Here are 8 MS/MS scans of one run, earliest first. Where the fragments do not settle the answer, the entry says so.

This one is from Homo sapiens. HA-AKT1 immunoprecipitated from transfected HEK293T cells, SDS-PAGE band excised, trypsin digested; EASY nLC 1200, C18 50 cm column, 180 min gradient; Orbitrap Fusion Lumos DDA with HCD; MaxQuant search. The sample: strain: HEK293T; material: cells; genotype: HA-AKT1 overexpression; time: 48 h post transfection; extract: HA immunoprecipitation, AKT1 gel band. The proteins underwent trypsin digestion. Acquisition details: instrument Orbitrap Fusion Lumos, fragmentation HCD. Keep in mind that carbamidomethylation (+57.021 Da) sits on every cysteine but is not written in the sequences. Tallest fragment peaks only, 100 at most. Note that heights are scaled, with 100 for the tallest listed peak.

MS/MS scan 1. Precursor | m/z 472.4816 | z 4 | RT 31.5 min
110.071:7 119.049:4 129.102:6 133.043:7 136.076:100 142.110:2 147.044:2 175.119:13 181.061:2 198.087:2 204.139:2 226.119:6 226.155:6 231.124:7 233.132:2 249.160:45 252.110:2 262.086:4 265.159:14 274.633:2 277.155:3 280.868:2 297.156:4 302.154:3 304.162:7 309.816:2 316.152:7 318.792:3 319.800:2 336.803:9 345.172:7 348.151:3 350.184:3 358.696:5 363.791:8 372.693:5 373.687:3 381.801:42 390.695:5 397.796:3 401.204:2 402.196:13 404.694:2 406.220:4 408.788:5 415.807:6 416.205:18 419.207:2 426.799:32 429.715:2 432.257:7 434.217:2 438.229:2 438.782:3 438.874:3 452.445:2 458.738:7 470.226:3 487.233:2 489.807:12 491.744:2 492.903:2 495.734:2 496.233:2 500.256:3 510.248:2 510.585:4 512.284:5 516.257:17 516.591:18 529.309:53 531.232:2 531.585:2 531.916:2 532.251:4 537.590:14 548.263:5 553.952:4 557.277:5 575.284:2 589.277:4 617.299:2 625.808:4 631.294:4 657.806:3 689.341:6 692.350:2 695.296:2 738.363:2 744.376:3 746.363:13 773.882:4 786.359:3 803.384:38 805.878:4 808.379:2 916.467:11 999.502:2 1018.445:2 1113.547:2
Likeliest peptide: YIAD(-h2o)KHNM(ox)LGGCPKER - 0.85
Peak identities: 175.119 = y1, 304.162 = y2, 432.257 = y3, 529.309 = y4, 265.159 = y4(2+), 689.341 = y5, 345.172 = y5(2+), 746.363 = y6, 373.687 = y6(2+), 803.384 = y7, 402.196 = y7(2+), 916.467 = y8, 458.738 = y8(2+), 532.251 = y9(2+), 589.277 = y10(2+), 657.806 = y11(2+), 438.874 = y11(3+), 805.878 = y14(2+), 537.590 = y14(3+), 575.284 = y15(3+), 277.155 = b2, 512.284 = y4-NH3, 786.359 = y7-NH3, 999.502 = y9-CH4SO, 500.256 = y9-CH4SO(2+), 1113.547 = y10-CH4SO, 557.277 = y10-CH4SO(2+), 625.808 = y11-CH4SO(2+), 773.882 = y14-CH4SO(2+), 692.350 = b6-H2O, 249.160 = a2, 226.119 = internal D(-h2o)K, 226.155 = internal PK, 252.110 = internal HN, 262.086 = internal NM(ox), 297.156 = internal AD(-h2o)K, 434.217 = internal AD(-h2o)KH, 110.071 = Imm-H, 133.043 = Imm-C(cam), 136.076 = Imm-Y

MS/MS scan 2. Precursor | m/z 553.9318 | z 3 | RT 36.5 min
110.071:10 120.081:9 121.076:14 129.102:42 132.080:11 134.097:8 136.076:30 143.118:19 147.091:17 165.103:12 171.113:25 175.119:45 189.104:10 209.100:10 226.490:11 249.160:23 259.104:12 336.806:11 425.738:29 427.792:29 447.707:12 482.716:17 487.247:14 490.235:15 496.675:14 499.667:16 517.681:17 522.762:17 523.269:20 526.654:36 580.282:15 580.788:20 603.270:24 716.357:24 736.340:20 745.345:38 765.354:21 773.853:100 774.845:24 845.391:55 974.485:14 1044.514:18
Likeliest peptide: LGGGSEDAKEIM(diox)QHR - 0.85
Peak identities: 175.119 = y1, 603.270 = y4, 716.357 = y5, 845.391 = y6, 487.247 = y7(2+), 1044.514 = y8, 522.762 = y8(2+), 580.282 = y9(2+), 745.345 = y13(2+), 773.853 = y14(2+), 171.113 = b2, 736.340 = y13-H2O(2+), 143.118 = a2, 259.104 = internal GGGS, 110.071 = Imm-H, 580.788 = y9(2+)+i

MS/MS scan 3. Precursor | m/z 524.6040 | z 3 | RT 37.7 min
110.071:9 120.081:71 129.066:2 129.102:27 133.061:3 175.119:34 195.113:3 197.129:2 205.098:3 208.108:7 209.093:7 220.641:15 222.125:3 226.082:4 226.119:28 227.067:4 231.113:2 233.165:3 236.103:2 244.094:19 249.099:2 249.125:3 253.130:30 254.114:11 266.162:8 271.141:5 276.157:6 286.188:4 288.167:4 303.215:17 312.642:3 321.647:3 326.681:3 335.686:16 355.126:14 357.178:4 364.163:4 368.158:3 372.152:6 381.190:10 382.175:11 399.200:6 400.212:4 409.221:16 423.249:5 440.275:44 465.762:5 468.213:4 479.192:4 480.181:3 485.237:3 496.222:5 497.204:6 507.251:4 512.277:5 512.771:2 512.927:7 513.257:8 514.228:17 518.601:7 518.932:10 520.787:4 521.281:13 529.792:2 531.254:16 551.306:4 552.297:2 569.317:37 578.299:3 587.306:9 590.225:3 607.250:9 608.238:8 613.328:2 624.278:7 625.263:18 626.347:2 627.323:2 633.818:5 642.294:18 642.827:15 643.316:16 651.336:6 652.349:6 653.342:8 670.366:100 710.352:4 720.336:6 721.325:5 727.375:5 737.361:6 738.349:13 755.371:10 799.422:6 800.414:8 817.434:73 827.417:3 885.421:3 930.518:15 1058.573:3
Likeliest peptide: (fo)-NKQDQLFTEHKR - 0.90
Peak identities: 175.119 = y1, 303.215 = y2, 440.275 = y3, 220.641 = y3(2+), 569.317 = y4, 670.366 = y5, 335.686 = y5(2+), 817.434 = y6, 409.221 = y6(2+), 930.518 = y7, 465.762 = y7(2+), 1058.573 = y8, 529.792 = y8(2+), 587.306 = y9(2+), 651.336 = y10(2+), 271.141 = b2, 399.200 = b3, 514.228 = b4, 321.647 = b5(2+), 755.371 = b6, 286.188 = y2-NH3, 423.249 = y3-NH3, 551.306 = y4-H2O, 276.157 = y4-H2O(2+), 652.349 = y5-H2O, 653.342 = y5-NH3, 326.681 = y5-H2O(2+), 799.422 = y6-H2O, 800.414 = y6-NH3, 400.212 = y6-H2O(2+), 520.787 = y8-H2O(2+), 521.281 = y8-NH3(2+), 578.299 = y9-H2O(2+), 642.827 = y10-NH3(2+), 253.130 = b2-H2O, 254.114 = b2-NH3, 381.190 = b3-H2O, 382.175 = b3-NH3, 497.204 = b4-NH3, 624.278 = b5-H2O, 625.263 = b5-NH3, 312.642 = b5-H2O(2+), 737.361 = b6-H2O, 738.349 = b6-NH3, 885.421 = b7-NH3, 727.375 = a6, 518.601 = precursor-H2O(3+), 518.932 = precursor-NH3(3+), 231.113 = internal FT-H2O, 244.094 = internal QD, 249.125 = internal FT, 266.162 = internal HK, 357.178 = internal DQL, 368.158 = internal TEH, 372.152 = internal QDQ, 485.237 = internal QDQL, 110.071 = Imm-H, 120.081 = Imm-F

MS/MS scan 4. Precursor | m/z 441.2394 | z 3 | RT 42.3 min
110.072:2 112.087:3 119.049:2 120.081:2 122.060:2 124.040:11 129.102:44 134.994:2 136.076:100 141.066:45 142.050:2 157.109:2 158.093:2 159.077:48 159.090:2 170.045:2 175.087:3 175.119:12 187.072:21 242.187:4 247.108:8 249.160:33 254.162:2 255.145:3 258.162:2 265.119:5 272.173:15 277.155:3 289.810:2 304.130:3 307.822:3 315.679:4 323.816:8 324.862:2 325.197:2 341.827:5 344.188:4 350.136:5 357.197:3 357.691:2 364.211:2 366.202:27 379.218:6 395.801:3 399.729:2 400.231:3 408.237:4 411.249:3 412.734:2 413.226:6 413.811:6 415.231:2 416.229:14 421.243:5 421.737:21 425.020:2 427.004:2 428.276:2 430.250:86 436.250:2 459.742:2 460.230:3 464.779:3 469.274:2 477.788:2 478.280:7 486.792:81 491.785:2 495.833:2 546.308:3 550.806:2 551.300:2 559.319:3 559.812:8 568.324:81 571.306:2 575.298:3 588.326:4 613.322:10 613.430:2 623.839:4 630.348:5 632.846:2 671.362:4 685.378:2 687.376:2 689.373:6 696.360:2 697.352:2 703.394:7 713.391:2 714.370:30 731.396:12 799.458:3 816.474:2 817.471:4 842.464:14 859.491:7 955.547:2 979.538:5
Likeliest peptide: GEYIKTW(ox)RPR - 0.90
Peak identities: 175.119 = y1, 272.173 = y2, 428.276 = y3, 630.348 = y4, 315.679 = y4(2+), 731.396 = y5, 366.202 = y5(2+), 859.491 = y6, 430.250 = y6(2+), 486.792 = y7(2+), 324.862 = y7(3+), 568.324 = y8(2+), 379.218 = y8(3+), 632.846 = y9(2+), 187.072 = b2, 350.136 = b3, 157.109 = y1-H2O, 158.093 = y1-NH3, 254.162 = y2-H2O, 255.145 = y2-NH3, 411.249 = y3-NH3, 613.322 = y4-NH3, 713.391 = y5-H2O, 714.370 = y5-NH3, 357.197 = y5-H2O(2+), 357.691 = y5-NH3(2+), 842.464 = y6-NH3, 421.243 = y6-H2O(2+), 421.737 = y6-NH3(2+), 955.547 = y7-NH3, 477.788 = y7-H2O(2+), 478.280 = y7-NH3(2+), 559.319 = y8-H2O(2+), 559.812 = y8-NH3(2+), 623.839 = y9-H2O(2+), 159.077 = a2, 242.187 = internal IK, 249.160 = internal YI-CO, 277.155 = internal YI, 304.130 = internal TW(ox), 460.230 = internal TW(ox)R, 588.326 = internal KTW(ox)R, 112.087 = Imm-R-NH3, 136.076 = Imm-Y, 159.090 = Imm-W

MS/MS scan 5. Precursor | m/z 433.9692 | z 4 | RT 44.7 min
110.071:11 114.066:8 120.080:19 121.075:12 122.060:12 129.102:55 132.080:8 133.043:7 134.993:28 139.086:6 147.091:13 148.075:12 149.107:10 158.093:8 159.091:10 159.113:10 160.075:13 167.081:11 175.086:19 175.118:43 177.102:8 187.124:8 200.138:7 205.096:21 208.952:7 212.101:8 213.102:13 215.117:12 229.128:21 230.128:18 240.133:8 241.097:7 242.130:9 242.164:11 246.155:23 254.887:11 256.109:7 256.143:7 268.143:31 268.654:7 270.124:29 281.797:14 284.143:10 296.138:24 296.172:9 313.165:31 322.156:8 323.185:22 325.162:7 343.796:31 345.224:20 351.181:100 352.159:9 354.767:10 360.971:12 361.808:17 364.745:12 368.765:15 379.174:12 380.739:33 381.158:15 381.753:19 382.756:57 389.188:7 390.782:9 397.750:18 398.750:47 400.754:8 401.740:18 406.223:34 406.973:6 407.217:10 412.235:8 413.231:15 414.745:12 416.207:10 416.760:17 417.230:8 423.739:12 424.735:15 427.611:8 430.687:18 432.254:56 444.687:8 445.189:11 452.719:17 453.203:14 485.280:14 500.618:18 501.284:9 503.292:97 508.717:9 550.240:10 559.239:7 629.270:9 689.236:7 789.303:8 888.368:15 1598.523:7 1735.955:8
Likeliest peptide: AKEM(ox)H(ox)CVQTIASVAR - 0.70
Peak identities: 175.118 = y1, 246.155 = y2, 345.224 = y3, 432.254 = y4, 503.292 = y5, 416.207 = y14(4+), 200.138 = b2, 629.270 = b5, 789.303 = b6, 888.368 = b7, 444.687 = b7(2+), 508.717 = b8(2+), 559.239 = b9(2+), 158.093 = y1-NH3, 229.128 = y2-NH3, 485.280 = y5-H2O, 550.240 = b9-H2O(2+), 110.071 = Imm-H, 133.043 = Imm-C(cam)

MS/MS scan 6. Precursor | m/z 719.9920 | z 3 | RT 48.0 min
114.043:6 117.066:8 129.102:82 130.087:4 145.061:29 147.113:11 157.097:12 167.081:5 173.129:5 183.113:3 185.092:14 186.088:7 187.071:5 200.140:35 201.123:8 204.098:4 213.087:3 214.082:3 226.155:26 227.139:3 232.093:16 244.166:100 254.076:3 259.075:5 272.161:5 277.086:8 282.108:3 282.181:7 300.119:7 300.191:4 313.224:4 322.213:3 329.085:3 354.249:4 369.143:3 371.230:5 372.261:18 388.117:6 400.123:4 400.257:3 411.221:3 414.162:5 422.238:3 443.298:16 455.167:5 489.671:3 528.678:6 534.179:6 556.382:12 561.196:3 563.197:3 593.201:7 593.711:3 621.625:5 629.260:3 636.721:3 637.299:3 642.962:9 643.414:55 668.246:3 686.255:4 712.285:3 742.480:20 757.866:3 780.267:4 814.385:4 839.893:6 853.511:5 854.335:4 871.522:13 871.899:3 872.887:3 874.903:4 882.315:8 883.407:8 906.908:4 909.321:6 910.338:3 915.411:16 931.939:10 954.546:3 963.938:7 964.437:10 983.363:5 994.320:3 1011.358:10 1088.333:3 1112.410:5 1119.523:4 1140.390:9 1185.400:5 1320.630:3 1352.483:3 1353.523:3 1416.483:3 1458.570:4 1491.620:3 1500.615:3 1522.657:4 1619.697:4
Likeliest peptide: SGSPSDNSGAEEM(ox)EVSLAKPK with a sodium ion in place of a proton (+21.982 Da); the site is not settled - 0.90
Peak identities: 147.113 = y1, 244.166 = y2, 372.261 = y3, 443.298 = y4, 556.382 = y5, 643.414 = y6, 322.213 = y6(2+), 742.480 = y7, 871.522 = y8, 814.385 = y15(2+), 871.899 = y16(2+), 915.411 = y17(2+), 963.938 = y18(2+), 642.962 = y18(3+), 145.061 = b2, 232.093 = b3, 1011.358 = b11, 1416.483 = b14, 129.102 = y1-H2O, 130.087 = y1-NH3, 226.155 = y2-H2O, 227.139 = y2-NH3, 354.249 = y3-H2O, 853.511 = y8-H2O, 839.893 = y16-CH4SO(2+), 906.908 = y17-NH3(2+), 931.939 = y18-CH4SO(2+), 214.082 = b3-H2O, 1352.483 = b14-CH4SO, 117.066 = a2, 204.098 = a3, 983.363 = a11, 157.097 = internal SP-CO, 167.081 = internal SP-H2O, 173.129 = internal SL-CO, 183.113 = internal SL-H2O, 185.092 = internal SP, 200.140 = internal AK, 201.123 = internal SL, 259.075 = internal EM(ox)-H2O, 272.161 = internal SLA, 277.086 = internal EM(ox), 282.108 = internal PSD-H2O, 282.181 = internal VSL-H2O, 300.119 = internal PSD, 300.191 = internal VSL, 313.224 = internal LAK, 371.230 = internal VSLA, 400.257 = internal SLAK, 414.162 = internal PSDN, 964.437 = y18(2+)+i

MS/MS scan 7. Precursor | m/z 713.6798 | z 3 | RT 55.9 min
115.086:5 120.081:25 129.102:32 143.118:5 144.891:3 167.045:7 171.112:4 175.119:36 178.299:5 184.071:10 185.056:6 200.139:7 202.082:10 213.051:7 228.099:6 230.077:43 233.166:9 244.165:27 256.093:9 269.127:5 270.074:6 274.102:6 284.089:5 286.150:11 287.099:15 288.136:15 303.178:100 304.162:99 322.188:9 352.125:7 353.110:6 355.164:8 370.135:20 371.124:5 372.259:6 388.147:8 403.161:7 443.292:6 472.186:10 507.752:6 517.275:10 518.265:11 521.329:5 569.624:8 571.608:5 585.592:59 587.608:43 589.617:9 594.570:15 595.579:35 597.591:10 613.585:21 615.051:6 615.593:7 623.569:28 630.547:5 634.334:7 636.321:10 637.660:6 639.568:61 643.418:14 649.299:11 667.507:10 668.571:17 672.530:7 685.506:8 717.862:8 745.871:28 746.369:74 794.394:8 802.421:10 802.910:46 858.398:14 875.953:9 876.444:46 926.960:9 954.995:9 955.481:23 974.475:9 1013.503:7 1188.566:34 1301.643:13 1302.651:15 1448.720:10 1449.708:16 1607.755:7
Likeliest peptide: NDGTFIGYKERPQ(deam)DVDQR - 0.70; NDGTFIGYKERPQDVDQ(deam)R - 0.20
These differ only in where the modification sits.
Peak identities (first sequence): 175.119 = y1, 303.178 = y2, 517.275 = y4, 858.398 = y7, 507.752 = y8(2+), 636.321 = y10(2+), 717.862 = y11(2+), 746.369 = y12(2+), 802.910 = y13(2+), 876.444 = y14(2+), 926.960 = y15(2+), 955.481 = y16(2+), 230.077 = b2, 287.099 = b3, 388.147 = b4, 286.150 = y2-NH3, 794.394 = y13-NH3(2+), 213.051 = b2-NH3, 270.074 = b3-NH3, 370.135 = b4-H2O, 371.124 = b4-NH3, 202.082 = a2, 256.093 = internal DGT-H2O, 274.102 = internal DGT, 120.081 = Imm-F

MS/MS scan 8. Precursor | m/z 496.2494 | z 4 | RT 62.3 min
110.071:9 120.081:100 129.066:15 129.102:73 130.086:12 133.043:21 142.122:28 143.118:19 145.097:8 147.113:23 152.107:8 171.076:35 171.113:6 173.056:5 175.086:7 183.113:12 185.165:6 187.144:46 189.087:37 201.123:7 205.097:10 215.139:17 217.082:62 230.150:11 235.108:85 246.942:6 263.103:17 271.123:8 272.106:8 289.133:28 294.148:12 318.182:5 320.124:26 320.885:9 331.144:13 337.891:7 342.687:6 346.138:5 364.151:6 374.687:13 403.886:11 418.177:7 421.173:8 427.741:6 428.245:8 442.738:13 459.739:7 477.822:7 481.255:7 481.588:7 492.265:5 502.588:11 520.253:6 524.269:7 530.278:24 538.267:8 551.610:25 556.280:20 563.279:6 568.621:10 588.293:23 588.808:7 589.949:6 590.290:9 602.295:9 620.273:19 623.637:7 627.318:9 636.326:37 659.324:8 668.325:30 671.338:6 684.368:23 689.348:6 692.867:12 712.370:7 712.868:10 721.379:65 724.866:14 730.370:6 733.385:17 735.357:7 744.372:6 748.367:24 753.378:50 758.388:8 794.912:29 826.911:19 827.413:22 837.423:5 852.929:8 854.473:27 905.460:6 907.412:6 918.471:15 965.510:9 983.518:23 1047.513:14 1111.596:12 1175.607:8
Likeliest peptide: ITDFGLCKEGIKD(-h2o)GATM(ox)K - 0.80; ITDFGLCKEGIKDGAT(-h2o)M(ox)K - 0.10
These differ only in where the modification sits.
Peak identities (first sequence): 147.113 = y1, 294.148 = y2, 620.273 = y6, 748.367 = y7, 374.687 = y7(2+), 918.471 = y9, 459.739 = y9(2+), 1047.513 = y10, 1175.607 = y11, 668.325 = y12(2+), 724.866 = y13(2+), 753.378 = y14(2+), 502.588 = y14(3+), 826.911 = y15(2+), 551.610 = y15(3+), 589.949 = y16(3+), 623.637 = y17(3+), 215.139 = b2, 730.370 = b13(2+), 129.102 = y1-H2O, 130.086 = y1-NH3, 230.150 = y2-CH4SO, 684.368 = y7-CH4SO, 342.687 = y7-CH4SO(2+), 854.473 = y9-CH4SO, 427.741 = y9-CH4SO(2+), 983.518 = y10-CH4SO, 636.326 = y12-CH4SO(2+), 659.324 = y12-H2O(2+), 692.867 = y13-CH4SO(2+), 721.379 = y14-CH4SO(2+), 744.372 = y14-H2O(2+), 794.912 = y15-CH4SO(2+), 187.144 = a2, 318.182 = internal FGL, 320.124 = internal DFG, 331.144 = internal GLC, 346.138 = internal TDF-H2O, 364.151 = internal TDF, 418.177 = internal CKE, 421.173 = internal TDFG, 120.081 = Imm-F, 133.043 = Imm-C(cam), 827.413 = y15(2+)+i